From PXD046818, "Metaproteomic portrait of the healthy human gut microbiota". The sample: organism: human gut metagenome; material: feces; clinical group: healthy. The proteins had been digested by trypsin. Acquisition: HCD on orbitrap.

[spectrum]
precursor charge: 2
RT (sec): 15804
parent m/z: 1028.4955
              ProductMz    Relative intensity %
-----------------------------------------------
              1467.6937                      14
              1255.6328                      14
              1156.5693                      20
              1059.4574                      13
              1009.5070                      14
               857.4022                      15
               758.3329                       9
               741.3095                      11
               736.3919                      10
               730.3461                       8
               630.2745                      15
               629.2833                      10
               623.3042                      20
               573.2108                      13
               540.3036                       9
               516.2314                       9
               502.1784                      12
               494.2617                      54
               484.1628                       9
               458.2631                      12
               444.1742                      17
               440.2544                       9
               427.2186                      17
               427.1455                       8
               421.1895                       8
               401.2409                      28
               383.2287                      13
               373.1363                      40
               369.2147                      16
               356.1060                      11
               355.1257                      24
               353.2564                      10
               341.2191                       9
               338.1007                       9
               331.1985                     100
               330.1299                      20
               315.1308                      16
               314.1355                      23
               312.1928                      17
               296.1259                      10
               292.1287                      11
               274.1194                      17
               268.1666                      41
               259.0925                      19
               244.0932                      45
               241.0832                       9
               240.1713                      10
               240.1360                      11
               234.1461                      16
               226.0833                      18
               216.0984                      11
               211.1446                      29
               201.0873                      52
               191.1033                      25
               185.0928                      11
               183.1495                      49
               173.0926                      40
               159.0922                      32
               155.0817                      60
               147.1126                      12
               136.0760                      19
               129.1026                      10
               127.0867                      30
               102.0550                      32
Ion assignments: 147.1126 y1 | 234.1461 y2 | 331.1985 y3 | 494.2617 y4 | 623.3042 y5 | 736.3919 y6 | 1009.5070 y8 | 1156.5693 y9 | 1255.6328 y10 | 201.0873 b2 | 330.1299 b3 | 444.1742 b4 | 573.2108 b5 | 129.1026 y1-H2O | 427.1455 b4-NH3 | 173.0926 a2 | 355.1257 EEN-H2O internal | 373.1363 EEN internal | 421.1895 FSW internal | 502.1784 EENE internal | 102.0550 Imm-E | 136.0760 Imm-Y | 159.0922 Imm-W
Top hit: AEENEEVVFSWIEYPSK [probable, 90%]
Monoisotopic mass: 2054.9473 Da
Error: +14.2 ppm
Cleavages seen: 13 of 16
Neutral mass: 2054.976 Da
Stretches of unproven order: A1-E2, E6-V7, S10-W11